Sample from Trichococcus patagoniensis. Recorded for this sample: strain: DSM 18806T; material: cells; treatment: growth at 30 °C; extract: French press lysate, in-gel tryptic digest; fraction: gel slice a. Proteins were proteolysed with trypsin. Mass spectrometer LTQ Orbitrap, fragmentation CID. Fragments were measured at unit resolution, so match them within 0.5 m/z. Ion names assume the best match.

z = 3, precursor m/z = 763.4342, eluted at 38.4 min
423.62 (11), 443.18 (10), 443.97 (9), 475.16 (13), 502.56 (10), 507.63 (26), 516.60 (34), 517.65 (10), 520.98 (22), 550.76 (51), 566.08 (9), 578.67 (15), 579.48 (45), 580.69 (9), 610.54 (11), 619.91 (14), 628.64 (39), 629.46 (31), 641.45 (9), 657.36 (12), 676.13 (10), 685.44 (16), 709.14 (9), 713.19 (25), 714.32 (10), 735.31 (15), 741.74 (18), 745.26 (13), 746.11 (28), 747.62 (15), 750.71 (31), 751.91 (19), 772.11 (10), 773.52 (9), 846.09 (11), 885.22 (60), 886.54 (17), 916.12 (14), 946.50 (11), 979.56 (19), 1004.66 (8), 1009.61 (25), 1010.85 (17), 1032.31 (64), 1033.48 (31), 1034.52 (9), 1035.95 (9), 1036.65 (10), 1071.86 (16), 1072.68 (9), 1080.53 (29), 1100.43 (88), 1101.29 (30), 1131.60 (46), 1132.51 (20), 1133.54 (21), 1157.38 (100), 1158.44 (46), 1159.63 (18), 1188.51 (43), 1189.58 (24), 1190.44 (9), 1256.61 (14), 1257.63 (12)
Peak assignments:
m/z 746.11: y7
m/z 1100.43: y11
m/z 550.76: y11²⁺
m/z 1157.38: y12
m/z 579.48: y12²⁺
m/z 1256.61: y13
m/z 628.64: y13²⁺
m/z 1009.61: y20²⁺
m/z 885.22: b8
m/z 1032.31: b9
m/z 516.60: b9²⁺
m/z 1131.60: b10
m/z 566.08: b10²⁺
m/z 1188.51: b11
m/z 979.56: b19²⁺
m/z 1035.95: b20²⁺
m/z 520.98: b5-NH3
m/z 443.18: b8²⁺ or y4-NH3
m/z 772.11: b7 or b15²⁺
m/z 1033.48: b9 13C
m/z 1101.29: y11 13C
m/z 1132.51: b10 13C
m/z 1158.44: y12 13C
m/z 1189.58: b11 13C
m/z 1257.63: y13 13C
Assignment: NRPIGSFLFVGPTGVGKTELAK (0.99)
Modifications: none
Calculated mass: 2287.2689 Da
Intensity explained: 61%
Bonds covered: 8 of 21
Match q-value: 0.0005
Source protein: ATP-dependent Clp protease ATP-binding subunit ClpE (C8U37_10190, A0A2T5IR01)